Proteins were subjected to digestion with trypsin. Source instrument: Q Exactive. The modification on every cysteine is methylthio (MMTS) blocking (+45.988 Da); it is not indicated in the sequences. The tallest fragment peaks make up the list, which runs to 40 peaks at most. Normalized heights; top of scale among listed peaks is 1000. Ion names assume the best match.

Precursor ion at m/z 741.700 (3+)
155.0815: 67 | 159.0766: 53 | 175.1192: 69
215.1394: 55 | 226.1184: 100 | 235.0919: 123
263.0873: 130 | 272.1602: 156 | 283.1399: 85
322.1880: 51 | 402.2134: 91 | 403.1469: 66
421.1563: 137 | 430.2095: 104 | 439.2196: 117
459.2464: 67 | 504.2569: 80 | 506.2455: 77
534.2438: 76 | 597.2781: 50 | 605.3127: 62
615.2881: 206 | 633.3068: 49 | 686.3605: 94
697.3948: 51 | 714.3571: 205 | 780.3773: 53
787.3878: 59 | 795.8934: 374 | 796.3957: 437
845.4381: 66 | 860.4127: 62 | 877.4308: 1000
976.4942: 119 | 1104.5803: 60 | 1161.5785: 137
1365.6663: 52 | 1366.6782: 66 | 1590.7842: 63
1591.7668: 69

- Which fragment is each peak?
  175.12 y(1) +R, 322.19 y(2) +F, 459.25 y(3) +H, 780.38 y(6) +GTY, 877.43 y(7) +P, 439.22 y(7)++, 976.49 y(8) +V, 1161.58 y(10) +GQ, 1365.67 y(12) +GF, 1590.78 y(15) +PGA, 795.89 y(15)++, 845.44 y(16)++ +V, 159.08 b(2) +TG, 272.16 b(3) +I, 421.16 b(4) +C, 534.24 b(5) +I, 633.31 b(6) +V, 787.39 b(8) +PG, 860.41 y(7)-NH3, 430.21 y(7)-H2O++, 403.15 b(4)-H2O, 506.25 a(5), 605.31 a(6), 155.08 int PG, 226.12 int PGA, 235.09 int IC-CO, 263.09 int IC, 283.14 int PGAG, 796.40 y(15)++ isotope, 1366.68 y(12) isotope

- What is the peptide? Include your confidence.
  TGICIVPGAGFGQVPGTYHFR
Estimated confidence: very high, 99%
Next best: n/a